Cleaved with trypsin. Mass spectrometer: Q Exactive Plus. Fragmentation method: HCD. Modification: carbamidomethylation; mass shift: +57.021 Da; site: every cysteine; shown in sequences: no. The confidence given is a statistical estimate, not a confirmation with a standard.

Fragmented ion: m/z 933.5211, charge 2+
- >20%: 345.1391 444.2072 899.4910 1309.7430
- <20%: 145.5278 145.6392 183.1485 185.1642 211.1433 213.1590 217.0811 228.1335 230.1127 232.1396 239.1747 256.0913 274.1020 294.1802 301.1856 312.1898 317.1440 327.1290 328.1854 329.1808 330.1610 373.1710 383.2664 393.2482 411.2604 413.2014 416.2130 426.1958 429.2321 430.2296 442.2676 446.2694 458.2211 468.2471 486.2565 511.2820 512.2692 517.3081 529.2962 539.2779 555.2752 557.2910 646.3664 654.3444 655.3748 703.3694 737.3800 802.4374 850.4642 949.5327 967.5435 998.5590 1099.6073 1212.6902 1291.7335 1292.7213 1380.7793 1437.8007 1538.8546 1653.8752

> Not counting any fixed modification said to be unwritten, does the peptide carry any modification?
No, none to report.

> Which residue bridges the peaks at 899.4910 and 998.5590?
The spacing of 99.0680 matches valine (V), whose residue mass is 99.0684.

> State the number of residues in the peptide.
A total of 19 residues.

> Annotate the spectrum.
y2 +GR 232.1396 | y4 +TL 446.2694 | y5 +A 517.3081 | y7 +GE 703.3694 | y8 +V 802.4374 | y9 +P 899.4910 | y10 +V 998.5590 | y11 +T 1099.6073 | y12 +L 1212.6902 | y13 +P 1309.7430 | y13²⁺ 655.3748 | y14 +A 1380.7793 | y15 +G 1437.8007 | y16 +T 1538.8546 | y17 +D 1653.8752 | b2 +VI 213.1590 | b3 +D 328.1854 | b4 +T 429.2321 | b5 +G 486.2565 | b6 +A 557.2910 | b7 +P 654.3444 | b10 +LTV 967.5435 | y13-H2O 1291.7335 | y13-NH3 1292.7213 | y13-H2O²⁺ 646.3664 | b5-H2O 468.2471 | b6-H2O 539.2779 | b9-H2O 850.4642 | b10-H2O 949.5327 | a2 185.1642 | a6 529.2962 | int PL-CO 183.1485 | int PL 211.1433 | int DT 217.0811 | int TGA 230.1127 | int DTG-H2O 256.0913 | int DTG 274.1020 | int PLT-H2O 294.1802 | int PLT 312.1898 | int DTGA 345.1391 | int PLTV 411.2604 | int PVGEAT 555.2752

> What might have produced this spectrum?
VIDTGAPLTVPVGEATLGR (secure)

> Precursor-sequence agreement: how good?
theoretical_mz=933.5202; error=+1.0 ppm.